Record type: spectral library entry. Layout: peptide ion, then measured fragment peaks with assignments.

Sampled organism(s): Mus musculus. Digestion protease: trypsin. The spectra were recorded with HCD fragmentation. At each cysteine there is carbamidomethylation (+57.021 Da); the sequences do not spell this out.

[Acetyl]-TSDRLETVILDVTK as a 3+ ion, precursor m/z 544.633
116.070 24 a1+
120.081 63
123.117 27
128.107 13
129.066 8
129.102 48 y1-H2O+
130.086 24 y1-NH3+
136.075 22
143.094 12
143.118 22
147.112 53 y1+
159.091 15
169.133 12
171.112 10
173.128 31 internal-TV-CO
175.120 19
183.149 48
184.133 8
185.092 10
185.128 9
185.164 14 internal-VI-CO
187.107 7
187.143 8
197.128 13
199.181 24 internal-IL-CO
200.139 9
201.122 19 internal-TV
202.107 44
211.143 33
212.101 7
213.087 17 b2-H2O+
213.159 15 internal-VI
215.138 7
218.150 12
225.195 8
227.175 14 internal-IL
229.119 10 internal-LD
230.149 14 y2-H2O+
231.097 10 b2+
240.097 30
244.165 9
248.160 58 y2+
284.186 12
284.681 14
292.129 10
302.804 13
314.208 12 internal-TVI
319.140 7
325.186 19
328.187 8 internal-LDV
342.203 24 internal-ILD
347.229 33 y3+
353.181 84
372.679 14 b6++
381.212 11
414.195 19 b7-H2O++
414.703 6
423.203 11 b7++
429.236 8 internal-LDVT
438.272 8
441.269 9 internal-VILD
462.254 55 y4+
463.731 7 b8-H2O++
466.265 11
484.268 7
485.284 14
502.223 9 b4+
506.243 7
509.271 70
575.339 97 y5+
592.284 19
597.291 7 b5-H2O+
615.313 15 b5+
622.358 44
688.423 100 y6+
701.401 22 y12++
716.352 8 a6+
726.338 10 b6-H2O+
735.447 17
736.436 7
744.351 41 b6+
744.915 50 y13++
745.427 34
769.490 15
778.365 23
787.495 20 y7+
801.377 15
817.401 8 a7+
827.382 33 b7-H2O+
835.379 11
845.395 68 b7+
847.414 10
877.430 32
888.536 9 y8+
900.433 11
916.459 17
926.449 9 b8-H2O+
944.466 58 b8+
1057.549 11 b9+
1142.602 9
Conf.: highly likely